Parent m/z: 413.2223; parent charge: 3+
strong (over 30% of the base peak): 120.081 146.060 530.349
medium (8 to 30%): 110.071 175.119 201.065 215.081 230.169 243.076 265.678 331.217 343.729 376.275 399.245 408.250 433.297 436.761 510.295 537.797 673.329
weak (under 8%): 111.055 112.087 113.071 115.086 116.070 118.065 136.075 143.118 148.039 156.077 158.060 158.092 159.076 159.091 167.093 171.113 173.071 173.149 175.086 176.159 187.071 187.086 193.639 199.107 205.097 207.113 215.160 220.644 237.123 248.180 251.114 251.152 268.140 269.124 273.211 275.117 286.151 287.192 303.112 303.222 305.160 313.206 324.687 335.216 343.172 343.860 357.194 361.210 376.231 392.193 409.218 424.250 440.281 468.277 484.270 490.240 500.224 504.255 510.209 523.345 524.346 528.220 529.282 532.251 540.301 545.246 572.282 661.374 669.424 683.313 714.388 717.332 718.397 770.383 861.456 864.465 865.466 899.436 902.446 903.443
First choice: (+229.16)-THPTYSFR
Match confidence: secure, 99%
Lower-ranked matches: none
Calculated mass: 1236.6454 Da
Precursor mass error: -0.3 ppm
Explained intensity: 23%
Backbone bonds with an ion: 6 of 7
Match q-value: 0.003
Neutral mass: 1236.645 Da
Residues whose order the peaks leave open: S6-F7
Annotated peaks: 110.071 is imm H, 112.087 is imm R-17, 120.081 is imm F, 136.075 is imm Y, 158.092 is y1-17, 175.119 is y1, 230.169 is intact tag, 303.222 is a1, 305.160 is y2-17, 324.687 is b4-18^2, 331.217 is b1, 392.193 is y3-17, 409.218 is y3, 440.281 is a2, 468.277 is b2, 572.282 is y4, 673.329 is y5, 770.383 is y6

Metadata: The specimen is from Drosophila melanogaster. Sample conditions: material: embryos; time: 18-24 h after egg laying; extract: anti-HA immunoprecipitation; mixed conditions: BRWD3-HA IP and Oregon-R control IP, 3 replicates each. Digested with trypsin. Note that the data were acquired on Orbitrap Fusion with HCD fragmentation.